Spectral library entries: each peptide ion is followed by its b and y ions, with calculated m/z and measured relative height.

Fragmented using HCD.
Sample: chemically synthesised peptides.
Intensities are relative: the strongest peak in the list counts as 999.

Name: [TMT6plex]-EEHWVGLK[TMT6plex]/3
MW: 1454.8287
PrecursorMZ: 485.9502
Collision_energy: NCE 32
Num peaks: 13
313.161 200 b3++
359.213 50 b1
376.276 220 y1
406.200 360 b4++
455.735 80 b5++
484.245 80 b6++
488.255 240 b2
489.360 110 y2
546.381 999 y3
625.314 969 b3
645.450 430 y4
811.394 30 b4
831.529 30 y5

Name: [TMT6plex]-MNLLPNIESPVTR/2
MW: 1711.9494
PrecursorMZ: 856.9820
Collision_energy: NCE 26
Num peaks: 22
175.119 150 y1
276.167 20 y2
361.211 210 b1
472.288 70 y4
475.254 160 b2
559.320 519 y5
588.338 360 b3
688.362 50 y6
701.422 999 b4
798.474 10 b5
801.446 30 y7
912.517 40 b6
915.489 20 y8
1012.542 889 y9
1025.602 50 b7
1125.626 160 y10
1154.644 220 b8
1238.710 50 y11
1241.676 80 b9
1352.753 130 y12
1437.797 20 b11
1538.845 50 b12

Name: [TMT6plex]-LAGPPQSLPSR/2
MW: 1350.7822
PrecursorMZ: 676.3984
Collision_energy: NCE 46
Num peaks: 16
175.119 470 y1
262.151 40 y2
343.254 470 b1
359.204 340 y3
414.291 350 b2
471.313 999 b3
505.275 120 y10++
559.320 80 y5
568.366 100 b4
687.378 40 y6
784.431 100 y7
793.477 110 b6
880.509 90 b7
881.484 120 y8
938.505 130 y9
1009.543 160 y10

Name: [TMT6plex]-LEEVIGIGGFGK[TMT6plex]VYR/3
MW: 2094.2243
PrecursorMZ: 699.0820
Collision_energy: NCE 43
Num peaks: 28
175.119 310 y1
338.182 70 y2
343.254 250 b1
426.269 20 y5++
437.251 40 y3
472.297 410 b2
528.314 10 y7++
556.824 40 y8++
601.339 999 b3
613.366 30 y9++
641.877 40 y10++
698.419 70 y11++
700.408 579 b4
747.953 20 y12++
812.475 30 y13++
813.492 140 b5
851.530 40 y5
870.513 260 b6
983.597 40 b7
998.598 30 y6
1040.619 30 b8
1055.620 50 y7
1097.640 30 b9
1112.641 250 y8
1225.725 50 y9
1282.747 280 y10
1395.831 130 y11
1494.899 30 y12

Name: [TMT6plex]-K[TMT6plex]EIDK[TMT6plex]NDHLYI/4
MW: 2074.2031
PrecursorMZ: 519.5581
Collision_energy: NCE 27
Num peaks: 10
132.102 10 y1
295.165 220 y2
358.739 10 b2++
408.249 10 y3
472.632 10 b6+++
472.794 20 b4++
510.975 330 b7+++
556.661 999 b8+++
594.356 529 b9+++
648.710 40 b10+++

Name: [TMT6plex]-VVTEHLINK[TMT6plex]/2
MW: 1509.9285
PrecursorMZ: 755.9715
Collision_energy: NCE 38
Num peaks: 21
329.239 999 b1
376.276 410 y1
398.232 100 b5++
427.276 40 y5++
428.307 549 b2
454.774 50 b6++
490.319 799 y2
529.355 310 b3
542.322 20 y7++
591.856 50 y8++
603.403 699 y3
658.397 729 b4
716.487 500 y4
795.456 679 b5
853.546 440 y5
908.540 470 b6
982.588 140 y6
1021.624 220 b7
1083.636 250 y7
1135.667 90 b8
1182.704 250 y8

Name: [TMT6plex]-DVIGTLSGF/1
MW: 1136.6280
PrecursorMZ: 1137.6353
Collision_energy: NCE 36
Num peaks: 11
166.086 20 y1
223.108 20 y2
310.140 20 y3
345.197 969 b1
444.266 999 b2
557.350 480 b3
614.371 470 b4
715.419 490 b5
828.503 140 b6
915.535 80 b7
972.556 30 b8

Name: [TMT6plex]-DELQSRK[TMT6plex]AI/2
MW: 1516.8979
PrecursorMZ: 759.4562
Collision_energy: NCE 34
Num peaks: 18
345.197 230 b1
358.753 10 y4++
402.269 10 y5++
466.298 40 y6++
474.240 160 b2
479.761 30 b6++
522.840 170 y7++
560.397 90 y3
587.361 999 y8++
658.390 80 b7++
693.909 190 b8++
715.382 60 b4
802.414 30 b5
803.530 30 y5
931.589 60 y6
958.516 40 b6
1044.673 80 y7
1173.715 120 y8

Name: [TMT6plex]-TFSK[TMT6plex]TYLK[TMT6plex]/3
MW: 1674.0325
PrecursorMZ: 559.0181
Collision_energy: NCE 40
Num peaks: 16
331.218 250 b1
376.276 999 y1
461.792 110 b4++
478.286 90 b2
489.360 320 y2
512.316 110 b5++
555.868 30 y5++
565.318 70 b3
593.847 160 b6++
599.384 110 y6++
650.389 100 b7++
652.423 210 y3
672.918 170 y7++
753.471 230 y4
1023.624 30 b5
1186.687 50 b6